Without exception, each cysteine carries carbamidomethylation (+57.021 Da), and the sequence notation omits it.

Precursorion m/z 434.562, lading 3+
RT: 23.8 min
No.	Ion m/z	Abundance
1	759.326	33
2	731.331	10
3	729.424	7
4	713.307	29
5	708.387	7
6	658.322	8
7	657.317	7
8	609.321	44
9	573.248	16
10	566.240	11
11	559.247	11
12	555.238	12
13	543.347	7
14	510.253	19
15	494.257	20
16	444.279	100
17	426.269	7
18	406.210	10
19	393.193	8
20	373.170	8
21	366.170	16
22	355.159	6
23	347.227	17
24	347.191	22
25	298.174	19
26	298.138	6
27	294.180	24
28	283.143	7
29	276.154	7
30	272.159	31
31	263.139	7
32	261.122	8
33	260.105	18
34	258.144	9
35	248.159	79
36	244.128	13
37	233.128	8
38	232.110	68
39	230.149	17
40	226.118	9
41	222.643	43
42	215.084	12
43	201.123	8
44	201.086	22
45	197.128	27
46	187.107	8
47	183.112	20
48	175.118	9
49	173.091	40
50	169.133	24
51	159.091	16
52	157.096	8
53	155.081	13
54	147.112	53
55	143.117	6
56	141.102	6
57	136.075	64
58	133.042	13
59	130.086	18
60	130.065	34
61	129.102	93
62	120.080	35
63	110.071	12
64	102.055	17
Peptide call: AEDKEWVPVTK
Conf.: almost certain, 99%
Could also be: none
PTMs: none; Theoretical neutral mass: 1300.6663 Da; Bonds covered: 7 of 10; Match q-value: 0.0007; Protein match: Small ribosomal subunit protein uS5 (LOC116291172, A0A6P8HCJ6); Protein positions: 39-49
Labelled peaks: imm(E) 102.055; y1-H2O 129.102; y1-NH3 130.086; y1 147.112; imm(W) 159.091; a2 173.091; b2 201.086; y4(2+) 222.643; y2-H2O 230.149; y2 248.159; int. PVT 298.174; y3 347.227; int. EDK-H2O 355.159; int. EDK 373.170; y4-H2O 426.269; y4 444.279; y5 543.347; b5-H2O 555.238; int. DKEW 559.247; b5 573.248; y6 729.424; a6 731.331; b6 759.326

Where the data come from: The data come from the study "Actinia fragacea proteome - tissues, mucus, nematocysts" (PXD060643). In terms of species, the sample is from Actinia fragacea. Experimental condition: extract: SDT buffer protein extract, trypsin digest. Protease: trypsin. Mass spectrometer: Q Exactive HF. Fragmentation method: HCD.